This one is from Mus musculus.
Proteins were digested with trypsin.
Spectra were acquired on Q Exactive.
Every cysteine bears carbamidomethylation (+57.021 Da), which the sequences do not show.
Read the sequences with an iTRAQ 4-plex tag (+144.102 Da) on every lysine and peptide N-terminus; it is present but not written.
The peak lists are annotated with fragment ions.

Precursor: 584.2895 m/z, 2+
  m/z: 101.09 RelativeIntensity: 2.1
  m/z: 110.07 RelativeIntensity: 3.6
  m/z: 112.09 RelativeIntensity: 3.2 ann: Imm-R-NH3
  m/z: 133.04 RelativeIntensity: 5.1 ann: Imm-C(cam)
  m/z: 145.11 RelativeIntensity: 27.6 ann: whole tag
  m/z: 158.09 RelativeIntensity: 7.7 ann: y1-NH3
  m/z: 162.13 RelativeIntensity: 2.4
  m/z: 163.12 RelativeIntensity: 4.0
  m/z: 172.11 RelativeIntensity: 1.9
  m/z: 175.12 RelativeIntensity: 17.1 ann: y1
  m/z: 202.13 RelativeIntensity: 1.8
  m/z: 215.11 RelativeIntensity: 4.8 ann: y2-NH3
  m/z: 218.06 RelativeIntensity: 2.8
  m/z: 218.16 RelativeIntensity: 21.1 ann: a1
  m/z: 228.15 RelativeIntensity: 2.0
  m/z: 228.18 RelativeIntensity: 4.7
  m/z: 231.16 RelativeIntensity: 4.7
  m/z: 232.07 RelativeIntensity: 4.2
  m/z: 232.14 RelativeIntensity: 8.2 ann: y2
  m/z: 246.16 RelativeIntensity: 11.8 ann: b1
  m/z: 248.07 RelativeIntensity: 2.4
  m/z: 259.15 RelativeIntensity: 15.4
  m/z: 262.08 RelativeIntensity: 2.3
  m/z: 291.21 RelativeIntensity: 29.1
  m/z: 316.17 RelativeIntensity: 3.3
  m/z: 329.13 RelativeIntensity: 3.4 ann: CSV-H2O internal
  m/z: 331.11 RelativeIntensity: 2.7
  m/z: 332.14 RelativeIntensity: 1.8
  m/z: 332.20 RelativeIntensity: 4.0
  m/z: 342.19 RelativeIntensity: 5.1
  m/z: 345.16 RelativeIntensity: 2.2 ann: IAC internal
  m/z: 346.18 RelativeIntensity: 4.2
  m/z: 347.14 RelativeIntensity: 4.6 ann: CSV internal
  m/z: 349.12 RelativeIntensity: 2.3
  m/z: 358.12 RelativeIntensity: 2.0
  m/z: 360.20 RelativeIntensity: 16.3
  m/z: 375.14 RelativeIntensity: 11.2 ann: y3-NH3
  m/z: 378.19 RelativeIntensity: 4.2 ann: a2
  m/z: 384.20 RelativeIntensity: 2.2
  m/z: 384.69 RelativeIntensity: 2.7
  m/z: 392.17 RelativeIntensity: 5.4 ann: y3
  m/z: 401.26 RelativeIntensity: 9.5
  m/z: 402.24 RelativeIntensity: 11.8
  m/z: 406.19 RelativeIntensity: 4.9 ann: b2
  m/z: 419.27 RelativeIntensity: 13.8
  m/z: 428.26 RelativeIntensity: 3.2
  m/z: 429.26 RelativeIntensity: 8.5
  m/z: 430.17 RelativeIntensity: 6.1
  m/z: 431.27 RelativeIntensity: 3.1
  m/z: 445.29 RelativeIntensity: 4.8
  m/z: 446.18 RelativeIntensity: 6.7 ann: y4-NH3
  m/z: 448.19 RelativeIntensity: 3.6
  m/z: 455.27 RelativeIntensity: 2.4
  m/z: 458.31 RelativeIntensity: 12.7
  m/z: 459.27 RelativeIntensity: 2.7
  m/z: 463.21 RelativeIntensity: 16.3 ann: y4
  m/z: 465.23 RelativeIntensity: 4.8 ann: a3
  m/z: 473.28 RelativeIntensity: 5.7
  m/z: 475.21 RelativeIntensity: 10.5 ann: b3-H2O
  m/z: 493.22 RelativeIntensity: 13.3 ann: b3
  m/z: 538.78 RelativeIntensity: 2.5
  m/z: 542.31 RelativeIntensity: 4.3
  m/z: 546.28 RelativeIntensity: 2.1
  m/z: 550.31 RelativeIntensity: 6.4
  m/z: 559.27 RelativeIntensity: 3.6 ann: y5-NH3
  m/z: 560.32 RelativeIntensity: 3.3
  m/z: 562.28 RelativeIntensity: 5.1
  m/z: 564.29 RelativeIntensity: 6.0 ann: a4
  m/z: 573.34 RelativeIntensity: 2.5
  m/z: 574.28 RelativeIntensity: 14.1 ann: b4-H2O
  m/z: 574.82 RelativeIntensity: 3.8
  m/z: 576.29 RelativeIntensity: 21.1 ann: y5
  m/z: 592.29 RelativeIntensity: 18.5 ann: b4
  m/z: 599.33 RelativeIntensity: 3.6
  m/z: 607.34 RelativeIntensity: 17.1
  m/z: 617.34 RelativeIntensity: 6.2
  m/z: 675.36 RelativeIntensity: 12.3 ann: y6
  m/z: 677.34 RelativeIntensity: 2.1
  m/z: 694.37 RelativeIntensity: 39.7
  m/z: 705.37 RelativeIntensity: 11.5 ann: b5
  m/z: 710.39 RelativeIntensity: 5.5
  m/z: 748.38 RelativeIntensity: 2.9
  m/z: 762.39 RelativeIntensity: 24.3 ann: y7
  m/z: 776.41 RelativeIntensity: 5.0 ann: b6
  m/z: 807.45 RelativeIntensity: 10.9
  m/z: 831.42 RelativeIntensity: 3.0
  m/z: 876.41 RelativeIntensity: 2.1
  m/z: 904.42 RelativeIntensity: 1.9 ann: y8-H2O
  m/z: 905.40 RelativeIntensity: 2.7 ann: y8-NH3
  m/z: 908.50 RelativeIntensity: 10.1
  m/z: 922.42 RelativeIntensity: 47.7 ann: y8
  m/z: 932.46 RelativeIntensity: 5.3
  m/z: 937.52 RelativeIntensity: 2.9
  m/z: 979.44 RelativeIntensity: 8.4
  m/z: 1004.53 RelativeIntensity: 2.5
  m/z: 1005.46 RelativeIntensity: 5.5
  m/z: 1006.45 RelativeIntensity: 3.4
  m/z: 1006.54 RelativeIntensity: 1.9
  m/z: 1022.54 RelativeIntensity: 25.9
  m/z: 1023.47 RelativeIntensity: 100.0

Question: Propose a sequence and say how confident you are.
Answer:
* TCSVIACGR (99%)